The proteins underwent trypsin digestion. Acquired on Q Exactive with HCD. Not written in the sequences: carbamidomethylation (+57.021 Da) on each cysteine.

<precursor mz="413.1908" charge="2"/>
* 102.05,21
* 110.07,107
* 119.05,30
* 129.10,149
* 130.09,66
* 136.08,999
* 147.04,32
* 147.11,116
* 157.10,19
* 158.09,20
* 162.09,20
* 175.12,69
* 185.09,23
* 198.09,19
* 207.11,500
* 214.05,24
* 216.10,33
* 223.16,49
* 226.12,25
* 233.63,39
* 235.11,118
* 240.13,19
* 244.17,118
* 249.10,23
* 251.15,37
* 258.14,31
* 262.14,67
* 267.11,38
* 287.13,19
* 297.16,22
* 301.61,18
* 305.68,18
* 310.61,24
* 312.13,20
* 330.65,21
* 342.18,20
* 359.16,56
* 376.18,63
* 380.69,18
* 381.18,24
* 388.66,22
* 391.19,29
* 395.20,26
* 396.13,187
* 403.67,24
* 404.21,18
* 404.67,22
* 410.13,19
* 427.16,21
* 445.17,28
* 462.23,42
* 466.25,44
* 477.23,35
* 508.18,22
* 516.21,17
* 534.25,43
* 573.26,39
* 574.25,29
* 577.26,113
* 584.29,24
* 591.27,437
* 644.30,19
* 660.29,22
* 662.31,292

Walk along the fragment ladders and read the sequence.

Precursor at m/z 413.1908 and 2+, hence neutral mass 824.367 Da.

Here is the y series, read from the C-terminus and starting from water plus a proton (19.018):
y1 147.11: +128.09 = K
y2 262.14: +115.03 = D
y3 376.18: +114.04 = N
y4 477.23: +101.05 = T
y5 534.25: +57.02 = G
y6 591.27: +57.02 = G
y7 662.31: +71.04 = A
Whole peptide (MH+) minus the last y ion: 163.06 = Y

matched_peptide = YAGGTNDK; calculated_mass = 824.366 Da.

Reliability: 99%
Ion assignments:
147.11,y1
262.14,y2
376.18,y3
477.23,y4
534.25,y5
591.27,y6
662.31,y7
235.11,b2
129.10,y1-18
130.09,y1-17
359.16,y3-17
573.26,y6-18
574.25,y6-17
287.13,y6-18^2+
644.30,y7-18
207.11,a2
198.09,TN-18 internal
216.10,TN internal
136.08,Imm-Y